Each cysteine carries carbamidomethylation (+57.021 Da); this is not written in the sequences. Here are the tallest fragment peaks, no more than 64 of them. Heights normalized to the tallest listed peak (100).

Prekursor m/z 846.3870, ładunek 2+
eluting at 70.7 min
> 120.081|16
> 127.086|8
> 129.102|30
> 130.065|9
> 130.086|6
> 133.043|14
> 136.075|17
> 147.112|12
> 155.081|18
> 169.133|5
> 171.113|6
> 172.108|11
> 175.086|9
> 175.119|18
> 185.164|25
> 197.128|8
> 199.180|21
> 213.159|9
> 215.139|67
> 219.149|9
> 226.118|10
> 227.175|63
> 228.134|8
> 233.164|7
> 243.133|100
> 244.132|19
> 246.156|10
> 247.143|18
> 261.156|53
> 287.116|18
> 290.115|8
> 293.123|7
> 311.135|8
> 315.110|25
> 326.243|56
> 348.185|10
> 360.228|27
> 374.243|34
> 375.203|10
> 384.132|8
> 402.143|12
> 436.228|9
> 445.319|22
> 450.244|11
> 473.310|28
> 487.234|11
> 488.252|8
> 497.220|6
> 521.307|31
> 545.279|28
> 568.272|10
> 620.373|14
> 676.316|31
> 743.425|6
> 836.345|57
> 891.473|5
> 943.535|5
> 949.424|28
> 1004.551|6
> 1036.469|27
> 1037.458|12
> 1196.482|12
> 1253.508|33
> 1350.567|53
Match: IEVPGCSLCMGNQAR [high, 99%]
PTMs: only the fixed ones; Molecular formula: C67H114N22O23S3; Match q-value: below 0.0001; From protein: Aconitate hydratase B (acnB, B4F0Y3); Organism: Proteus mirabilis; Precursor neutral mass: 1690.759 Da
Marked peaks: 175.119 [y1 +R], 246.156 [y2 +A], 488.252 [y4 +NQ], 545.279 [y5 +G], 676.316 [y6 +M], 836.345 [y7 +C], 949.424 [y8 +L], 1036.469 [y9 +S], 1196.482 [y10 +C], 1253.508 [y11 +G], 1350.567 [y12 +P], 243.133 [b2 +IE], 215.139 [a2], 315.110 [int(PGC)], 402.143 [int(PGCS)], 133.043 [immonium C(cam)]

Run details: The study covers Candida albicans and Proteus mirabilis HI4320. Recorded for this sample: strain: HI4320; medium: KBM cell culture medium; treatment: none (unconditioned medium); time: 5 h. Proteins were subjected to digestion with trypsin. Spectra from Q Exactive HF.